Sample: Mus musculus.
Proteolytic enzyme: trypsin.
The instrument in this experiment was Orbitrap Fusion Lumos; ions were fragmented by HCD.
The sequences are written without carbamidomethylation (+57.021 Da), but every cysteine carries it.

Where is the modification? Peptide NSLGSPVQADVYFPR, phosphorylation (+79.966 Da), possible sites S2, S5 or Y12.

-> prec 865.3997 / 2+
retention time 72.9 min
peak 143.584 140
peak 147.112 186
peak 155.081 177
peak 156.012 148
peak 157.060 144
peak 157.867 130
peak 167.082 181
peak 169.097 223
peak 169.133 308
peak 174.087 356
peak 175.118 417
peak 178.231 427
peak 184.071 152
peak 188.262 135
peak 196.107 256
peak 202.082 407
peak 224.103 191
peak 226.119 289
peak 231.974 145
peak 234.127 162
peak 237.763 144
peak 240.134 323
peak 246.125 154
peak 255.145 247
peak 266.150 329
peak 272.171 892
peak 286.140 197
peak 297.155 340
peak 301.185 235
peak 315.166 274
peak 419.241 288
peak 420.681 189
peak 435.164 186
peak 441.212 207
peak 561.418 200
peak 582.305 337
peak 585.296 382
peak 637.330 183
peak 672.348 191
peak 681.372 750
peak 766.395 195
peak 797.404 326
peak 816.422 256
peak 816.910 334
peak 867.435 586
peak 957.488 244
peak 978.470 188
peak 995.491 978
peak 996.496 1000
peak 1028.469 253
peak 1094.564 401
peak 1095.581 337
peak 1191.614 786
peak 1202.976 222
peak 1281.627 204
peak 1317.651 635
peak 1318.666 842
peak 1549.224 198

The assignment to S5 agrees with b2 at 202.082 and b3 at 315.166, while the assignment to S2 does not. S5 fits y5 at 681.372, y8 at 995.491 and y10 at 1191.614; the alternative, Y12, fails to. The site is S5, and the peptide is written NSLGS(ph)PVQADVYFPR.

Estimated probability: 99%
What each peak is: 174.087 [a2], 175.118 [y1], 184.071 [b2-H2O], 202.082 [b2], 255.145 [y2-NH3], 272.171 [y2], 286.140 [int ADV], 297.155 [b3-H2O], 315.166 [b3], 419.241 [y3], 435.164 [int LGS(ph)P], 441.212 [b5-H3PO4], 582.305 [y4], 637.330 [b7-H3PO4], 681.372 [y5], 867.435 [y7], 978.470 [y8-NH3], 995.491 [y8], 996.496 [y8 M+1], 1094.564 [y9], 1191.614 [y10], 1317.651 [y12-H3PO4], 1318.666 [y12-H3PO4 M+1]